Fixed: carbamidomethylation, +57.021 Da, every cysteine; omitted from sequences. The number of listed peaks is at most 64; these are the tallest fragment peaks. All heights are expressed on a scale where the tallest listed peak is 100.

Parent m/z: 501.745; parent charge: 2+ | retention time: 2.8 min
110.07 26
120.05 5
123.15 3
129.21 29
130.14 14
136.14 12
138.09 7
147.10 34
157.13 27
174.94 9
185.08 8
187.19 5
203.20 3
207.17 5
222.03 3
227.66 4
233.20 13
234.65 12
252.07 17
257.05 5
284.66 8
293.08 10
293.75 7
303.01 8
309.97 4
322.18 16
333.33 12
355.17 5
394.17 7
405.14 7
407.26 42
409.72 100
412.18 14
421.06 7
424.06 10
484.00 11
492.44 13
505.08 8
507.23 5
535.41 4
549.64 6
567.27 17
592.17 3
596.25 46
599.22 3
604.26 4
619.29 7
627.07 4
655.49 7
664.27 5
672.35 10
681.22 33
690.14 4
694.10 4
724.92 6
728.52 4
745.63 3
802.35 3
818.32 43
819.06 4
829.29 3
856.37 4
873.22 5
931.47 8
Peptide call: ALHNCPYK
Confidence: firm
Intensity explained: 56% | Bonds covered: 6 of 7 | Residues whose order the peaks leave open: P6-Y7
Peak assignments: y6++ 409.72; b5 596.25; y6 818.32; y3 407.26; y1 147.10; y5 681.22; a2 157.13; immonium H 110.07; y4 567.27; b3 322.18; immonium Y 136.14; y2-NH3 293.08; y7 931.47; b2 185.08; y5-NH3 664.27; b7 856.37

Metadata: Digestion of the proteins employed trypsin. Note that the instrument was Orbitrap Fusion Lumos. Low-resolution MS/MS; allow 0.5 m/z on fragment masses.